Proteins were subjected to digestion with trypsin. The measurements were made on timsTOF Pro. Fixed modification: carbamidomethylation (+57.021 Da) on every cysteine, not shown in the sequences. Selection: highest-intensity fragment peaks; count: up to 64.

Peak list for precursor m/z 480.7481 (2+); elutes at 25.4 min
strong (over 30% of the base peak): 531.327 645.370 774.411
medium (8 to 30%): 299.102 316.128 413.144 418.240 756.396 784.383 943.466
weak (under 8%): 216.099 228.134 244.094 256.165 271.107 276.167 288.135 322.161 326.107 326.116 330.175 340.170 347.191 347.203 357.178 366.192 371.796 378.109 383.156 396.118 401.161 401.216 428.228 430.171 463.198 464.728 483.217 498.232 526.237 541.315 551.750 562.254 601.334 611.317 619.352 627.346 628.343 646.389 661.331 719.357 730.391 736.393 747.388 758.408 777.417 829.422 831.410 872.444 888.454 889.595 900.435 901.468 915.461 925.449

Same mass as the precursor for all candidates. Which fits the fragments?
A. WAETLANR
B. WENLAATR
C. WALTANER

B

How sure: confident, 99%
Peak assignments: 645.370 (y6); 774.411 (y7); 531.327 (y5); 418.240 (y4); 756.396 (y7-H2O); 316.128 (b2); 413.144 (b3-NH3); 347.203 (y3); 216.099 (int. EN-CO); 628.343 (y6-NH3); 430.171 (b3); 228.134 (int. NL); 330.175 (y3-NH3); 357.178 (int. ENL); 288.135 (a2); 401.216 (y4-NH3); 276.167 (y2); 256.165 (int. LAA); 244.094 (int. EN)